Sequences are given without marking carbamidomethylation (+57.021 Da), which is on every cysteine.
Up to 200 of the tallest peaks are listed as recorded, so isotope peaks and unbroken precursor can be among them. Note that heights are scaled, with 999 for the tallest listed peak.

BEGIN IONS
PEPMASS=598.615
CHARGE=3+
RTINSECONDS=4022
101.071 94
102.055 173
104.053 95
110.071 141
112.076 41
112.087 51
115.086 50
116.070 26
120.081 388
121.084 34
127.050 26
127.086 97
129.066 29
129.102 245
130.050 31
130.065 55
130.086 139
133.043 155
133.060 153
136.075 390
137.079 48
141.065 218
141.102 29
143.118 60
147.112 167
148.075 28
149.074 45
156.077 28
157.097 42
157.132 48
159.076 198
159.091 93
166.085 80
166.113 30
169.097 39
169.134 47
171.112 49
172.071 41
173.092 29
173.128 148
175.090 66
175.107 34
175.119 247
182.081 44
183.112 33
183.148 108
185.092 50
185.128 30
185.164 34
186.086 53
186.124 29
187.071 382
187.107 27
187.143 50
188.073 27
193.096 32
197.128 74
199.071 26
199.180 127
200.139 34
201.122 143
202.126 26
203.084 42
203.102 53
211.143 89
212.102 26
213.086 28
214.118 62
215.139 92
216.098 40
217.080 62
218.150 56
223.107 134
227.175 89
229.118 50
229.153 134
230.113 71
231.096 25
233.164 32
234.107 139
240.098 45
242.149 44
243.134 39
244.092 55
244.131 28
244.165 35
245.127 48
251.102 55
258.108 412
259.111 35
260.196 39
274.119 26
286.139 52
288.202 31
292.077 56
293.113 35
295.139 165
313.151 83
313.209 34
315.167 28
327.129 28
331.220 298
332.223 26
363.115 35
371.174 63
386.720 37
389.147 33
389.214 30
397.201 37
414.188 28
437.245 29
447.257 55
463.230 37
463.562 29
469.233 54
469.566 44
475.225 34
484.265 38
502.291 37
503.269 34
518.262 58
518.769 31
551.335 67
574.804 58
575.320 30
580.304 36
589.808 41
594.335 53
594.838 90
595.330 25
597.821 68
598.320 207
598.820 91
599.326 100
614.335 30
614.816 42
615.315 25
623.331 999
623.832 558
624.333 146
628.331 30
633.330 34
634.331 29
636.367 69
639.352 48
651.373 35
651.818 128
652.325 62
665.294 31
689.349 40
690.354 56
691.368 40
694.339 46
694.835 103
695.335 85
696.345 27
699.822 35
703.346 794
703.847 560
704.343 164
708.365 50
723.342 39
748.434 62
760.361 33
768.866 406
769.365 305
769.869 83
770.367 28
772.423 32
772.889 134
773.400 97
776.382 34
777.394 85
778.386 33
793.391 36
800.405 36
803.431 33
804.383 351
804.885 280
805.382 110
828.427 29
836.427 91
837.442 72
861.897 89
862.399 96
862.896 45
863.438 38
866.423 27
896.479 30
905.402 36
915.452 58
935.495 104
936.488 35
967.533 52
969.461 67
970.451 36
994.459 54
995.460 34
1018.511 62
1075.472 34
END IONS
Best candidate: ADAMCPILEFEADRR
Match probability: 99%
PTMs: only the fixed ones | Formula: C75H120N22O25S2 | Intensity explained: 51% | Bond coverage: 10 of 14 | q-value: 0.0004 | Protein: V-type proton ATPase subunit d 1 (ATP6V0D1, P61421) | Location: 205-219 | Protein's organism: Homo sapiens | Precursor neutral mass: 1792.823 Da | Order taken from the database: L8-E9, F10-D13
Assignments: 175.119 = y1 | 331.220 = y2 | 166.113 = y2 2+ | 793.391 = y6 | 397.201 = y6 2+ | 518.262 = y8 2+ | 574.804 = y9 2+ | 623.331 = y10 2+ | 703.346 = y11 2+ | 768.866 = y12 2+ | 804.383 = y13 2+ | 861.897 = y14 2+ | 187.071 = b2 | 258.108 = b3 | 389.147 = b4 | 313.209 = y2-H2O | 905.402 = y7-NH3 | 614.816 = y10-NH3 2+ | 694.339 = y11-H2O 2+ | 694.835 = y11-NH3 2+ | 240.098 = b3-H2O | 159.076 = a2 | 230.113 = a3 | 175.090 = int(AM-CO) | 183.148 = int(PI-CO) | 199.180 = int(IL-CO) | 203.084 = int(AM) | 211.143 = int(PI) | 215.139 = int(LE-CO) | 227.175 = int(IL) | 243.134 = int(LE) | 292.077 = int(MC) | 363.115 = int(AMC) | 371.174 = int(CPI) | 102.055 = Imm-E | 104.053 = Imm-M | 112.087 = Imm-R-NH3 | 120.081 = Imm-F | 133.043 = Imm-C(cam) | 121.084 = Imm-F isotope | 188.073 = b2 isotope | 259.111 = b3 isotope | 332.223 = y2 isotope | 615.315 = y10-NH3 2+ isotope | 623.832 = y10 2+ isotope | 624.333 = y10 2+ 2nd isotope | 695.335 = y11-NH3 2+ isotope | 703.847 = y11 2+ isotope | 704.343 = y11 2+ 2nd isotope | 769.365 = y12 2+ isotope | 769.869 = y12 2+ 2nd isotope | 770.367 = y12 2+ 3rd isotope | 804.885 = y13 2+ isotope | 805.382 = y13 2+ 2nd isotope | 862.399 = y14 2+ isotope | 862.896 = y14 2+ 2nd isotope

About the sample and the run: Species sampled: Homo sapiens. Conditions of this sample: material: cells; treatment: bait: FLAG-S-USP46; extract: tandem affinity purification (anti-FLAG then S-protein). The proteins underwent trypsin digestion. MS instrument: Q Exactive | fragmentation: HCD.